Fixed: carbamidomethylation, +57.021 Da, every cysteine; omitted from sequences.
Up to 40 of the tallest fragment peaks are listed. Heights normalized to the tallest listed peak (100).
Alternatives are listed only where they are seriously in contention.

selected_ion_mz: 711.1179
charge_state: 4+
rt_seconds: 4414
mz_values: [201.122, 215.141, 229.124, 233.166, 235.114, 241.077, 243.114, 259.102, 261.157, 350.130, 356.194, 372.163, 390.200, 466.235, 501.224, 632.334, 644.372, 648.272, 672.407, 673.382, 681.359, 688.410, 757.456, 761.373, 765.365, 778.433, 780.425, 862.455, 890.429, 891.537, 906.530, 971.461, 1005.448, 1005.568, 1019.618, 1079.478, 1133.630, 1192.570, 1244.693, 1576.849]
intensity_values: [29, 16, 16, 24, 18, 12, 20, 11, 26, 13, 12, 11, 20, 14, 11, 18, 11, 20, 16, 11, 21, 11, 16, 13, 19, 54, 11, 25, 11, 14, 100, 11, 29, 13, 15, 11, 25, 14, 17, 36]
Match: LFELEEEDLFSDIQNLPHNAALRK
Probability: 90%
Modified residues: none
Molecular formula: C127H197N33O41
Error: +2.8 ppm
Share of listed intensity explained: 48%
Cleavages seen: 11 of 23
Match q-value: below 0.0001
Residues the ladder does not order: L1-F2, L4-E5, S11-N15, P17-H18, N19-K24
Fragment assignments:
- y6, 672.407
- y8, 906.530
- y9, 1019.618
- y14, 1576.849
- y15++, 862.455
- b2, 261.157
- b3, 390.200
- b5, 632.334
- b6, 761.373
- b7, 890.429
- b8, 1005.448
- y11-NH3, 1244.693
- y14-NH3++, 780.425
- a2, 233.166
- int IQN, 356.194
- int ELEE, 501.224

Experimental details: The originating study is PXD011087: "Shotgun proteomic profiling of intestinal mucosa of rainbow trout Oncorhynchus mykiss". The biological material was derived from Oncorhynchus mykiss. Sample conditions: material: posterior intestinal mucosa; treatment: mock exposure (sterile tryptic soya broth); time: 3 days post exposure; extract: FASP tryptic digest. Protease for the digest: trypsin. The spectra were recorded on TripleTOF 5600.